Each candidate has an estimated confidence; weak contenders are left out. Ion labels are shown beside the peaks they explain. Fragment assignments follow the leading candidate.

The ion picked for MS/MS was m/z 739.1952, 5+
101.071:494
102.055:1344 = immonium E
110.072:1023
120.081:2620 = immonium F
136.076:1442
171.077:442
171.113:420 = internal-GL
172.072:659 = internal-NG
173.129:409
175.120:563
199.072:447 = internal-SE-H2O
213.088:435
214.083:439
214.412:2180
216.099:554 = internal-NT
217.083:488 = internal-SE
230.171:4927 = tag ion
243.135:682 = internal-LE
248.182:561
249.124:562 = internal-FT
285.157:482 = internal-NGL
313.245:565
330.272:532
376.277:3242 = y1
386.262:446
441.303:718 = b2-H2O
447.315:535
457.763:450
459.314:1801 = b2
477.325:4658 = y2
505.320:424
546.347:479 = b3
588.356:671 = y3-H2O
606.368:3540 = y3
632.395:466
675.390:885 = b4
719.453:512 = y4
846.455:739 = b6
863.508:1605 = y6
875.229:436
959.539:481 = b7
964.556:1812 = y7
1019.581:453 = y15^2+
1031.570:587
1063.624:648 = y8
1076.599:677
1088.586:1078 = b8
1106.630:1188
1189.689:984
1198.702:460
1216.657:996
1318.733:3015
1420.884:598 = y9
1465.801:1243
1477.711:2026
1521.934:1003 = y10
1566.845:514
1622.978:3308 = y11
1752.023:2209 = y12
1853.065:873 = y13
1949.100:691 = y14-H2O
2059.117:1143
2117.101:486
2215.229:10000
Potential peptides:
#1 TK(tmt)SENGLEFTSSGSANTETTK(tmt)VTGSLETK(tmt) (high)
Share of listed intensity explained: 56%
Cleavages seen: 19 of 28
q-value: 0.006
Protein match: Non-selective voltage-gated ion channel VDAC1 (VDAC1, P21796)
Position in protein: 33-61
Protein's organism: Homo sapiens
Stretches of unproven order: T1-K2, N5-G6, F9-S14, A15-N16, G24-S25

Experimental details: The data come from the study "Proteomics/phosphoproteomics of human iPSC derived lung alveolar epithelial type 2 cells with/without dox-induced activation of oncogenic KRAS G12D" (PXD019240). Sample: Homo sapiens. Tryptic digestion, TMT 10-plex labelling of eight samples, pooling, basic reversed-phase HPLC into 12 fractions; each fraction analysed directly for proteome and after phosphopeptide enrichment; HCD on Q Exactive HF-X; MaxQuant/Andromeda peak lists. Sample details: strain: iPSC line with NKX2-1 GFP and SFTPC tdTomato reporters; material: iPSC-derived alveolar epithelial type 2 cells; genotype: doxycycline-inducible KRAS G12D in AAVS1; extract: whole proteome; tmt mix: doxycycline vs vehicle. The peptides come from proteins digested with trypsin. Acquisition instrument: Q Exactive HF-X. Fragments with a clear isotope pattern were recalculated as singly charged ions.